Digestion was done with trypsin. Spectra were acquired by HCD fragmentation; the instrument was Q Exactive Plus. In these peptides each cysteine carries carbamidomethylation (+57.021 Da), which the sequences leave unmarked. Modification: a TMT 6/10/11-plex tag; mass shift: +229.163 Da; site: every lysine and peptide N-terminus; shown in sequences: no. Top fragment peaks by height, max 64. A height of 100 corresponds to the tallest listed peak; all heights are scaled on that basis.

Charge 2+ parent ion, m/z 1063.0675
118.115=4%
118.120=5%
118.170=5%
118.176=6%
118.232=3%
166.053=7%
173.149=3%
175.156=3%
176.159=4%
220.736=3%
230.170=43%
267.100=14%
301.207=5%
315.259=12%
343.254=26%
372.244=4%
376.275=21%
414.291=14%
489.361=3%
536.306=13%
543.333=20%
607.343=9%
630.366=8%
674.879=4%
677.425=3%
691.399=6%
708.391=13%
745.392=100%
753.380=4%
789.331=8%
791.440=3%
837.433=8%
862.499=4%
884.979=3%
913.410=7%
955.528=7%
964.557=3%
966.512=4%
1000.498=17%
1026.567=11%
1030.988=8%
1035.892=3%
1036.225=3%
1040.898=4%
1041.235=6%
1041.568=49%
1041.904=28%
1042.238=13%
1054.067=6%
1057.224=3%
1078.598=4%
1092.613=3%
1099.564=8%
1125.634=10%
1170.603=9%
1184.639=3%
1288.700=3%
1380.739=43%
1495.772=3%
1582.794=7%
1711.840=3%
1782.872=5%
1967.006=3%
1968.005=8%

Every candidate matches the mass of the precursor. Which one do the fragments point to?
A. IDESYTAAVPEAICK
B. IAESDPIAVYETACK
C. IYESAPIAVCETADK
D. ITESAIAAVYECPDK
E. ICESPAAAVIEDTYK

The answer is B. b and y ions that find a matching peak: 6 for A, 22 for B, 3 for C, 3 for D and 3 for E.

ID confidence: 99%
Peak assignments: 376.28 y1, 536.31 y2, 607.34 y3, 708.39 y4, 837.43 y5, 1000.50 y6, 1099.56 y7, 1170.60 y8, 1380.74 y10, 1495.77 y11, 1582.79 y12, 1711.84 y13, 1782.87 y14, 343.25 b1, 414.29 b2, 543.33 b3, 630.37 b4, 745.39 b5, 955.53 b7, 1026.57 b8, 1125.63 b9, 1288.70 b10, 315.26 a1, 1054.07 prec-H2O^2, 230.17 intact tag